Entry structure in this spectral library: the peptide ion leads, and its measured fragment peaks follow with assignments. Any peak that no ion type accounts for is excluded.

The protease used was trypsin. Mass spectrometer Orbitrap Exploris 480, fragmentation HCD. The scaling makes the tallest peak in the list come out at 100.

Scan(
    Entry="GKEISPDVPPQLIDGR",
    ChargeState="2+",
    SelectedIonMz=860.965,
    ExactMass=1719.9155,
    peaks=[(1535.815,5,"y14"),(1489.785,4,"b14"),(1406.769,14,"y13"),(1293.681,59,"y12"),(1206.651,100,"y11"),(994.573,23,"y9"),(895.501,95,"y8"),(878.482,4,"y8-NH3"),(851.957,8,"precursor-H2O 2+"),(826.434,29,"b8"),(808.424,7,"b8-H2O"),(798.443,12,"y7"),(727.364,8,"b7"),(603.828,4,"y11 2+"),(515.284,25,"b5"),(497.274,10,"b5-H2O"),(487.289,8,"a5"),(448.256,6,"y8 2+"),(428.252,21,"b4"),(400.257,10,"a4"),(347.171,6,"y3"),(315.166,22,"b3"),(312.156,5,"PDV internal"),(297.156,15,"b3-H2O"),(232.141,15,"y2"),(186.124,17,"b2")]
)
Estimated probability: 99%

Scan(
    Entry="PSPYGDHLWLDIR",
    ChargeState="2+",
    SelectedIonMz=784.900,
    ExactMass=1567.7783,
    peaks=[(1472.735,3,"y12 iso1"),(1471.738,2,"y12"),(1384.717,11,"y11"),(1288.665,8,"y10 iso1"),(1287.659,8,"y10"),(1282.599,16,"b11 iso1"),(1281.600,14,"b11"),(1124.589,16,"y9"),(1067.562,4,"y8"),(952.542,15,"y7"),(867.402,6,"b8"),(839.408,2,"a8"),(815.486,9,"y6"),(775.895,3,"precursor-H2O 2+"),(754.319,3,"b7"),(736.875,23,"y12 2+ iso1"),(736.375,15,"y12 2+"),(727.369,6,"y12-H2O 2+"),(702.398,18,"y5"),(693.359,76,"y11 2+ iso1"),(692.858,66,"y11 2+"),(684.343,7,"y11-NH3 2+"),(683.849,2,"y11-H2O 2+"),(683.314,7,"PYGDHL internal"),(644.834,8,"y10 2+ iso1"),(644.329,7,"y10 2+"),(617.262,3,"b6"),(570.234,4,"PYGDH internal"),(562.798,4,"y9 2+"),(516.319,6,"y4"),(476.774,3,"y7 2+"),(433.172,8,"PYGD internal"),(403.232,5,"y3"),(318.146,2,"PYG internal"),(288.205,100,"y2"),(271.177,3,"y2-NH3"),(264.137,2,"b3-H2O"),(261.125,3,"PY internal"),(233.130,7,"PY-CO internal"),(185.093,10,"b2"),(175.120,9,"y1"),(167.082,4,"b2-H2O"),(157.098,11,"a2"),(136.076,5,"imm Y"),(110.072,3,"imm H")]
)
Estimated probability: 99%

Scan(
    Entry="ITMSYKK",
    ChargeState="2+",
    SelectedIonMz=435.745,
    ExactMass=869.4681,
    peaks=[(757.396,100,"y6"),(739.382,9,"y6-H2O"),(656.347,68,"y5"),(525.304,20,"y4"),(438.276,7,"y3"),(379.202,14,"y6 2+"),(292.169,16,"YK internal"),(275.210,20,"y2"),(257.197,5,"y2-H2O"),(215.140,24,"b2"),(197.130,11,"b2-H2O"),(187.145,41,"a2"),(147.114,15,"y1"),(136.077,16,"imm Y"),(130.087,7,"y1-NH3"),(129.103,60,"y1-H2O"),(104.054,14,"imm M")]
)
Estimated probability: 99%